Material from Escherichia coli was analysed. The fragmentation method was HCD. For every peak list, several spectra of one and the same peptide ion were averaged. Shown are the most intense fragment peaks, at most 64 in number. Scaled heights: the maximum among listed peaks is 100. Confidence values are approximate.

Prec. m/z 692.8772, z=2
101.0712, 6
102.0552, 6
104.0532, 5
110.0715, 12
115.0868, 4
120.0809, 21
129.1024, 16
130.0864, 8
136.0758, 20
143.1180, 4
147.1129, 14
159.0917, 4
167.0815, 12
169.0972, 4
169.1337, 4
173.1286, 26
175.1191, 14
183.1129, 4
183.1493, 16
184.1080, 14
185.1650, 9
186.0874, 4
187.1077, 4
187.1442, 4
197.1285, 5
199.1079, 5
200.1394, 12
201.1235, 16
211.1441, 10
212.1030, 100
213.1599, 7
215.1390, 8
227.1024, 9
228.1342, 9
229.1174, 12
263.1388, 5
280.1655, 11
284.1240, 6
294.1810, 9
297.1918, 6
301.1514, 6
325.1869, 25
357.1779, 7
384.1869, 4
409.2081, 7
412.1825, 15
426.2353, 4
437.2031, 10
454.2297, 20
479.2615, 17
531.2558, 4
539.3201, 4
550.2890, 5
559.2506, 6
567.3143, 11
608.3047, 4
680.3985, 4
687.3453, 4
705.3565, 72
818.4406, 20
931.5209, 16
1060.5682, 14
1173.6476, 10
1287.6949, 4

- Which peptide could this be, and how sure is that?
  PNIELLPEGQFK (confidence 99%)

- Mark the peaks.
  * 147.1129 = y1
* 294.1810 = y2
* 479.2615 = y4
* 608.3047 = y5
* 705.3565 = y6
* 818.4406 = y7
* 931.5209 = y8
* 1060.5682 = y9
* 1173.6476 = y10
* 1287.6949 = y11
* 212.1030 = b2
* 325.1869 = b3
* 454.2297 = b4
* 567.3143 = b5
* 680.3985 = b6
* 129.1024 = y1-H2O
* 130.0864 = y1-NH3
* 687.3453 = y6-H2O
* 437.2031 = b4-NH3
* 550.2890 = b5-NH3
* 184.1080 = a2
* 297.1918 = a3
* 426.2353 = a4
* 539.3201 = a5
* 183.1493 = int(LP-CO)
* 186.0874 = int(GQ)
* 199.1079 = int(PE-CO)
* 200.1394 = int(NI-CO)
* 211.1441 = int(LP)
* 227.1024 = int(PE)
* 228.1342 = int(NI)
* 284.1240 = int(PEG)
* 357.1779 = int(NIE)
* 412.1825 = int(PEGQ)
* 559.2506 = int(PEGQF)
* 101.0712 = immonium Q
* 102.0552 = immonium E
* 120.0809 = immonium F

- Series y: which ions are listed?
  y1, y2, y4, y5, y6, y7, y8, y9, y10 and y11.

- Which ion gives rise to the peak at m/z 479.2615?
  m/z 479.2615, ion y4, the last 4 residues (GQFK), charge 1+.